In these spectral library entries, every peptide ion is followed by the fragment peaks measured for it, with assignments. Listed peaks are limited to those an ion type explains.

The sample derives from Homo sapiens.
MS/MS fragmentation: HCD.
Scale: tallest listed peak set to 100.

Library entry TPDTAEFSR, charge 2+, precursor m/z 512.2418
171.1135, 30 (a2+); 175.1197, 9 (y1+); 185.0928, 9 (int PD-CO); 199.1087, 16 (b2+); 213.0881, 26 (int PD);
296.1245, 9 (b3-H2O+); 314.1359, 17 (b3+); 409.2195, 18 (y3+); 415.1841, 5 (b4+); 452.7140, 26 (y8-H2O++);
461.7174, 86 (y8++); 503.2371, 16 (parent-H2O++); 538.2631, 26 (y4+); 591.2920, 5 (y5-H2O+); 609.3018, 45 (y5+);
710.3489, 62 (y6+); 825.3751, 100 (y7+); 922.4277, 19 (y8+)
Confidence: very high